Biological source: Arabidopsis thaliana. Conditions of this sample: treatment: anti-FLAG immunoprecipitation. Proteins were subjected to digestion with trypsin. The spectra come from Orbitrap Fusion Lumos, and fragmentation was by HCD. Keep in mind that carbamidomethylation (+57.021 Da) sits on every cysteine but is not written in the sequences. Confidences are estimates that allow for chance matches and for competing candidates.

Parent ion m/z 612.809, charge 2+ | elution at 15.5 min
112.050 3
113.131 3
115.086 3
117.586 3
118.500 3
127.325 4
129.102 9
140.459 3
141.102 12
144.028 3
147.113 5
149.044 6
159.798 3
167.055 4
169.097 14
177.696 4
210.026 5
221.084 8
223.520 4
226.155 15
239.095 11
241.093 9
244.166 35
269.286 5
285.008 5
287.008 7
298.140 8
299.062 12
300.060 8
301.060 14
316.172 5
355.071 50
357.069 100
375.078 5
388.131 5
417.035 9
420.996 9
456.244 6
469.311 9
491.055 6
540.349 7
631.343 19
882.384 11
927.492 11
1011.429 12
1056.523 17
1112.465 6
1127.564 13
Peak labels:
- 147.11: y1
- 244.17: y2
- 469.31: y4
- 540.35: y5
- 927.49: y8
- 1056.52: y9
- 1127.56: y10
- 169.10: b2
- 298.14: b3
- 129.10: y1-H2O
- 226.16: y2-H2O
- 141.10: a2
Potential peptides: {"PAEEEEAPKPK": "99%"}
Modifications: none
Intensity explained: 30%
Bonds covered: 7 of 10
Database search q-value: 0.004
Observed mass: 1223.603 Da
Residues the ladder does not order: P8-K9